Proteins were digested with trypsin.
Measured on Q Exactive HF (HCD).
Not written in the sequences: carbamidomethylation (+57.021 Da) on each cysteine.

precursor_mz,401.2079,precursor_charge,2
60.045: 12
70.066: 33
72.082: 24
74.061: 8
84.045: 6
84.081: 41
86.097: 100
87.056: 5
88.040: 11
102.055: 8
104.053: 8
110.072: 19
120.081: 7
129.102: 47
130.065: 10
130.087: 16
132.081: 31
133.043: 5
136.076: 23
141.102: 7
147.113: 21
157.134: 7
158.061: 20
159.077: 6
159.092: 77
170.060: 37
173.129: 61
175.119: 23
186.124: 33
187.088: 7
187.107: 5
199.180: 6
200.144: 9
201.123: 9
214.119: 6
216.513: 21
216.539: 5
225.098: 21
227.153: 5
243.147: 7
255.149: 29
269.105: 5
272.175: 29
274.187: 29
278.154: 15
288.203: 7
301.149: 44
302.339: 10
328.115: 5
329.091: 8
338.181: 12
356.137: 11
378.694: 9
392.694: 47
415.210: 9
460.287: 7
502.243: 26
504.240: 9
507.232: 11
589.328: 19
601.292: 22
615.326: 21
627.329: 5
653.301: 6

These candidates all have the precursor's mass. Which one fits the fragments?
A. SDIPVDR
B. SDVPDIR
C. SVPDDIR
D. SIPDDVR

D. Matches (b and y ions) = 1 for A, 2 for B, 3 for C and 6 for D.

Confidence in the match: high, 90%
Fragment matches: 60.045 a1, 70.066 immonium P, 72.082 immonium V, 86.097 immonium L/I, 88.040 immonium D, 173.129 a2, 175.119 y1, 201.123 b2, 274.187 y2, 301.149 y5++, 328.115 int PDD, 392.694 p-NH3++, 504.240 y4, 601.292 y5